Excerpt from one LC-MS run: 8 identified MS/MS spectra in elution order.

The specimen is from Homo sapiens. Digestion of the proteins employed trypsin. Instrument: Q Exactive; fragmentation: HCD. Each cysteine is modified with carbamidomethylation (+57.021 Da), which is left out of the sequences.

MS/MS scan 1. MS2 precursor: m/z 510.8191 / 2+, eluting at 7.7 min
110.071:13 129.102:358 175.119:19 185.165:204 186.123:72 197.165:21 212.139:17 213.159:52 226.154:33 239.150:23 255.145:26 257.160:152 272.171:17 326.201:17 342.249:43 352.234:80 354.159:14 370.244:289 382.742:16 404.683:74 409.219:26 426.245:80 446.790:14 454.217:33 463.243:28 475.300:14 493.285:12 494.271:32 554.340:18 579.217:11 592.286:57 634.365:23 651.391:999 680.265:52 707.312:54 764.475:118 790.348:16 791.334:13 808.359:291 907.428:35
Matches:
#1 AGKIPKPGPR, 99%
Elemental formula: C46H81N15O11 | Neutral mass: 1019.624 Da
Assigned peaks: y1 = 175.119 | y2 = 272.171 | y4 = 426.245 | y5 = 554.340 | y6 = 651.391 | y6 2+ = 326.201 | y7 = 764.475 | y7 2+ = 382.742 | y8 2+ = 446.790 | y9 2+ = 475.300 | b3 = 257.160 | b4 = 370.244 | y2-NH3 = 255.145 | y4-NH3 = 409.219 | y6-NH3 = 634.365 | b3-H2O = 239.150 | b4-H2O = 352.234 | a4 = 342.249 | GK internal = 186.123 | PK internal = 226.154
Another precursor seems to contribute: LVTDECRK, charge 2, m/z 510.76; its peaks: b2 = 213.159 | y3 = 463.243 | y4 = 592.286 | y5 = 707.312 | y6 = 808.359 | y7 = 907.428

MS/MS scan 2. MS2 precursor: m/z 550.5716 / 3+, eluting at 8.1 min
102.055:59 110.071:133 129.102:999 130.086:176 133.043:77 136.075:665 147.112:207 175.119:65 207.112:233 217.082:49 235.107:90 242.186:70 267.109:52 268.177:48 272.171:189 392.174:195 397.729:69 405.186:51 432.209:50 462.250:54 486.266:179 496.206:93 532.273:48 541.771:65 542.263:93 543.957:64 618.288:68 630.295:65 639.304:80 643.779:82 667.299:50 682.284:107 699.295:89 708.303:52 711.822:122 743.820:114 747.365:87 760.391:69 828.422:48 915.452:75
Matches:
#1 YAEHSHDKWSM[Oxidation]DK, 99%
Elemental formula: C71H100N20O24S | Neutral mass: 1648.693 Da
Assigned peaks: y1 = 147.112 | y4 = 496.206 | y5 = 682.284 | y10 2+ = 643.779 | y11 2+ = 708.303 | y12 2+ = 743.820 | b2 = 235.107 | y1-H2O = 129.102 | y1-NH3 = 130.086 | y4-CH4SO = 432.209 | y5-CH4SO = 618.288 | y11-H2O 2+ = 699.295 | y12-CH4SO 2+ = 711.822 | a2 = 207.112 | immonium E = 102.055 | immonium H = 110.071 | immonium Y = 136.075

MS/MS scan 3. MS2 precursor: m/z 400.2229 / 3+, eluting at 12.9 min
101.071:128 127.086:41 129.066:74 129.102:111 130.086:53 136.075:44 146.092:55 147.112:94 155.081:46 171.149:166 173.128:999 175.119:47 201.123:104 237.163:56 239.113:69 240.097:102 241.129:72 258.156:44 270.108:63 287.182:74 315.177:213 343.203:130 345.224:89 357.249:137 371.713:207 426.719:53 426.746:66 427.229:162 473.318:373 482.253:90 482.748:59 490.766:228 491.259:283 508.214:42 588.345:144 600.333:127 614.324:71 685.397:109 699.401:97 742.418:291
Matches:
#1 SLQQGPDGLRK, 99%
Elemental formula: C50H87N17O17 | Neutral mass: 1197.647 Da
Assigned peaks: y1 = 147.112 | y4 = 473.318 | y4 2+ = 237.163 | y5 = 588.345 | y6 = 685.397 | y6 2+ = 343.203 | y7 = 742.418 | y7 2+ = 371.713 | b2 = 201.123 | y1-H2O = 129.102 | y1-NH3 = 130.086 | y8-NH3 2+ = 427.229 | y9-H2O 2+ = 490.766 | y9-NH3 2+ = 491.259 | a2 = 173.128 | GP-CO internal = 127.086 | GP internal = 155.081 | GPD internal = 270.108 | immonium Q = 101.071

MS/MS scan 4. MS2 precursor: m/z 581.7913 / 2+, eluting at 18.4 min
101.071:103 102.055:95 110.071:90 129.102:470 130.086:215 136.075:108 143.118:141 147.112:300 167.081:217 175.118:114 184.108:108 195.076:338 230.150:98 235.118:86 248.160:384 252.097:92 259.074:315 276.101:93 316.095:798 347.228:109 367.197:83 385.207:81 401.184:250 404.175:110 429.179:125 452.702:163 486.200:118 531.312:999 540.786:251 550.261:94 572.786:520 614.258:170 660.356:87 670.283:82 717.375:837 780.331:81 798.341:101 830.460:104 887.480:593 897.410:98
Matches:
#1 QM[Oxidation]GLGEPSVTK, 99%
Elemental formula: C48H83N13O18S | Neutral mass: 1161.568 Da
Assigned peaks: y1 = 147.112 | y2 = 248.160 | y3 = 347.228 | y5 = 531.312 | y6 = 660.356 | y7 = 717.375 | y8 = 830.460 | y9 = 887.480 | b2 = 276.101 | y1-H2O = 129.102 | y1-NH3 = 130.086 | y2-H2O = 230.150 | b2-NH3 = 259.074 | b3-NH3 = 316.095 | b4-NH3 = 429.179 | b5-NH3 = 486.200 | b6-H2O = 614.258 | b8-H2O = 798.341 | b9-H2O = 897.410 | a1 = 101.071 | prec-H2O 2+ = 572.786 | PSVT internal = 385.207 | immonium E = 102.055

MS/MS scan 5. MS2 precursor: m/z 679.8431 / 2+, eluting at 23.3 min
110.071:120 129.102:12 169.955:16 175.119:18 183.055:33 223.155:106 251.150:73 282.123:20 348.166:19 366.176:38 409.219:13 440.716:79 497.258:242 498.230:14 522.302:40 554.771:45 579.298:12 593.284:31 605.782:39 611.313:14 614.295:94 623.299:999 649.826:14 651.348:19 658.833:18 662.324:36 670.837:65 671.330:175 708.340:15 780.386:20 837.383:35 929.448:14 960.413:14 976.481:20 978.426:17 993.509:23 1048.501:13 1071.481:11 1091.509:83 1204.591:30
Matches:
#1 HIDGREESFRI, 99%
Elemental formula: C58H91N19O19 | Neutral mass: 1357.672 Da
Assigned peaks: y4 = 522.302 | y5 = 651.348 | y6 = 780.386 | y8 = 993.509 | y8 2+ = 497.258 | y9 2+ = 554.771 | y10 2+ = 611.313 | b2 = 251.150 | b3 = 366.176 | b5 = 579.298 | b6 = 708.340 | b7 = 837.383 | b9 = 1071.481 | b10 2+ = 614.295 | y8-NH3 = 976.481 | y9-NH3 = 1091.509 | y10-NH3 = 1204.591 | b3-H2O = 348.166 | b10-NH3 2+ = 605.782 | a2 = 223.155 | prec-H2O 2+ = 670.837 | prec-NH3 2+ = 671.330 | immonium H = 110.071

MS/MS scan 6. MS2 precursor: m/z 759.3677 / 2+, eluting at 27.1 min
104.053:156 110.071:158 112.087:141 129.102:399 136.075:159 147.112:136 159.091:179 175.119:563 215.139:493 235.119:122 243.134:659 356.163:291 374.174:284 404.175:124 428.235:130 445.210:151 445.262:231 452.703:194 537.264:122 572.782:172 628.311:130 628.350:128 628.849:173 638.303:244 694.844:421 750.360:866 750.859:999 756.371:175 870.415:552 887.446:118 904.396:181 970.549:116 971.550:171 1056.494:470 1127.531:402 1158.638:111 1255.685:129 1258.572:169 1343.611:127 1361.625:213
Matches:
#1 ELMAWNQAENRR, 99%
Elemental formula: C63H100N22O20S | Neutral mass: 1516.721 Da
Assigned peaks: y1 = 175.119 | y3 = 445.262 | y7 = 887.446 | y8 2+ = 537.264 | y9 2+ = 572.782 | y10 2+ = 638.303 | y11 2+ = 694.844 | b2 = 243.134 | b3 = 374.174 | b4 = 445.210 | b11 = 1343.611 | y3-NH3 = 428.235 | y5-NH3 = 628.311 | y6-NH3 = 756.371 | y7-NH3 = 870.415 | y8-NH3 = 1056.494 | y9-NH3 = 1127.531 | y10-NH3 = 1258.572 | b3-H2O = 356.163 | a2 = 215.139 | prec-H2O 2+ = 750.360 | prec-NH3 2+ = 750.859 | immonium M = 104.053 | immonium R-NH3 = 112.087 | immonium W = 159.091

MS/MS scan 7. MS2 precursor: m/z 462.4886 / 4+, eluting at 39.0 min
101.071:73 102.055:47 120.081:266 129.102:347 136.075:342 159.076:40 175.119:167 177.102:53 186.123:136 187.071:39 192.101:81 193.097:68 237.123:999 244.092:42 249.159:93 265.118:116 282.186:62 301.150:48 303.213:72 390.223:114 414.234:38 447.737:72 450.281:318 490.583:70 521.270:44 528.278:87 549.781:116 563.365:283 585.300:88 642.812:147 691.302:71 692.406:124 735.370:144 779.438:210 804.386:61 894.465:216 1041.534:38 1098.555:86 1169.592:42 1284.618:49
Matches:
#1 TYLGKDAGFDSEIFKR, 99%
Elemental formula: C84H127N21O26 | Neutral mass: 1845.925 Da
Assigned peaks: y1 = 175.119 | y2 = 303.213 | y3 = 450.281 | y4 = 563.365 | y4 2+ = 282.186 | y5 = 692.406 | y6 = 779.438 | y6 2+ = 390.223 | y7 = 894.465 | y7 2+ = 447.737 | y8 = 1041.534 | y8 2+ = 521.270 | y9 = 1098.555 | y9 2+ = 549.781 | y10 = 1169.592 | y10 2+ = 585.300 | y11 = 1284.618 | y11 2+ = 642.812 | y13 2+ = 735.370 | y13 3+ = 490.583 | y14 3+ = 528.278 | b2 = 265.118 | a2 = 237.123 | DA-CO internal = 159.076 | GK internal = 186.123 | DA internal = 187.071 | DAG internal = 244.092 | GKD internal = 301.150 | LGKD internal = 414.234 | immonium E = 102.055 | immonium F = 120.081 | immonium Y = 136.075

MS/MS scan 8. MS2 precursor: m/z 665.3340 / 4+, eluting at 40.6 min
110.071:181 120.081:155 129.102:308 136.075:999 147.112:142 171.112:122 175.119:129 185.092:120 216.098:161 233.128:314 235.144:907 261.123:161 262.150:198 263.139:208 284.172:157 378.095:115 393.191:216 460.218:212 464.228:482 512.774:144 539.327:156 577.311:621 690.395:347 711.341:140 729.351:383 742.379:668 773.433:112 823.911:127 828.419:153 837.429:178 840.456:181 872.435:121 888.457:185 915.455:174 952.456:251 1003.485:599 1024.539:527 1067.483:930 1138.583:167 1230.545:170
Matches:
#1 SSKGGPGSAVSPYPTFNPSSDVAALHK, 90%
Elemental formula: C117H180N32O39 | Neutral mass: 2657.307 Da
Assigned peaks: y1 = 147.112 | y2 = 284.172 | y5 = 539.327 | y8 = 840.456 | y10 = 1024.539 | y10 2+ = 512.774 | y11 = 1138.583 | y14 2+ = 742.379 | y15 2+ = 823.911 | y16 2+ = 872.435 | b9 = 729.351 | b10 = 828.419 | b11 = 915.455 | y1-H2O = 129.102 | b9-H2O = 711.341 | GSA internal = 216.098 | PTFN internal = 460.218 | immonium H = 110.071 | immonium F = 120.081 | immonium Y = 136.075
Another precursor seems to contribute: VYDDM[Oxidation]ILAMSR, charge 2, m/z 665.31; its peaks: y1 = 175.119 | y2 = 262.150 | b2 = 263.139 | y3 = 393.191 | y4 = 464.228 | y5 = 577.311 | y6 = 690.395 | y7 = 837.429 | y8 = 952.456 | y9 = 1067.483 | y10 = 1230.545